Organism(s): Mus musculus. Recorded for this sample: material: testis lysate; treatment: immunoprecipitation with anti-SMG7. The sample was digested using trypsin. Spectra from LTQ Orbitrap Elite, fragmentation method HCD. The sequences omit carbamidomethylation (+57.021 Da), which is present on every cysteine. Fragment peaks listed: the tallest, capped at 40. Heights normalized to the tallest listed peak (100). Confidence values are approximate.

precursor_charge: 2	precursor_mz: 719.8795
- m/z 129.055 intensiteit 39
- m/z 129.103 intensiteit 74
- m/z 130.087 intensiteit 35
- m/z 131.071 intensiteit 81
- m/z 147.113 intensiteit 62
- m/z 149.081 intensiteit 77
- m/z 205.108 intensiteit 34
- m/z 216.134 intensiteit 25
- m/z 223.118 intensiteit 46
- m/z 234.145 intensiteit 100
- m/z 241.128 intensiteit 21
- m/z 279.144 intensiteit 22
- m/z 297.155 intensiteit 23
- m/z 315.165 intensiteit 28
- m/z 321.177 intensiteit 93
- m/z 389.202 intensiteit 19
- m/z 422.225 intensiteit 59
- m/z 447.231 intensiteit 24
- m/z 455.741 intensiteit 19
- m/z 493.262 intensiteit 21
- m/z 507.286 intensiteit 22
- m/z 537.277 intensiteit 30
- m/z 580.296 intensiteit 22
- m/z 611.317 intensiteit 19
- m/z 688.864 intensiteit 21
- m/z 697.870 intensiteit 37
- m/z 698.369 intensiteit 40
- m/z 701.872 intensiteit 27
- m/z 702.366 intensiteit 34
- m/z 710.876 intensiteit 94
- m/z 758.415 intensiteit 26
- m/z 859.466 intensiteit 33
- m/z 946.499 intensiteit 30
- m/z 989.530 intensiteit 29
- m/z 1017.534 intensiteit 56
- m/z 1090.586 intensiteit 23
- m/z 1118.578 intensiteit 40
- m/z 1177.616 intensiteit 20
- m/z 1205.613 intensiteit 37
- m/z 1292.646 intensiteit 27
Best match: TTLRQSATSATSSK
Posterior probability: 99%
Elemental formula: C57H103N19O24
Calculated monoisotopic mass: 1437.7423 Da
Precursor error: +1.5 ppm
Matched intensity: 56%
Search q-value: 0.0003
Organism: Mus musculus
Measured neutral mass: 1437.744 Da
Residues whose order the peaks leave open: T1-A7
Fragment assignments:
- m/z 129.055 intensiteit 39 [?]
- m/z 129.103 intensiteit 74 [y1-H2O]
- m/z 130.087 intensiteit 35 [y1-NH3]
- m/z 131.071 intensiteit 81 [?]
- m/z 147.113 intensiteit 62 [y1]
- m/z 149.081 intensiteit 77 [?]
- m/z 205.108 intensiteit 34 [?]
- m/z 216.134 intensiteit 25 [y2-H2O]
- m/z 223.118 intensiteit 46 [?]
- m/z 234.145 intensiteit 100 [y2]
- m/z 241.128 intensiteit 21 [?]
- m/z 279.144 intensiteit 22 [?]
- m/z 297.155 intensiteit 23 [?]
- m/z 315.165 intensiteit 28 [?]
- m/z 321.177 intensiteit 93 [y3]
- m/z 389.202 intensiteit 19 [?]
- m/z 422.225 intensiteit 59 [y4]
- m/z 447.231 intensiteit 24 [?]
- m/z 455.741 intensiteit 19 [?]
- m/z 493.262 intensiteit 21 [y5]
- m/z 507.286 intensiteit 22 [?]
- m/z 537.277 intensiteit 30 [?]
- m/z 580.296 intensiteit 22 [y6]
- m/z 611.317 intensiteit 19 [?]
- m/z 688.864 intensiteit 21 [?]
- m/z 697.870 intensiteit 37 [?]
- m/z 698.369 intensiteit 40 [?]
- m/z 701.872 intensiteit 27 [?]
- m/z 702.366 intensiteit 34 [?]
- m/z 710.876 intensiteit 94 [precursor-H2O(2+)]
- m/z 758.415 intensiteit 26 [b7]
- m/z 859.466 intensiteit 33 [b8]
- m/z 946.499 intensiteit 30 [b9]
- m/z 989.530 intensiteit 29 [?]
- m/z 1017.534 intensiteit 56 [b10]
- m/z 1090.586 intensiteit 23 [a11]
- m/z 1118.578 intensiteit 40 [b11]
- m/z 1177.616 intensiteit 20 [a12]
- m/z 1205.613 intensiteit 37 [b12]
- m/z 1292.646 intensiteit 27 [b13]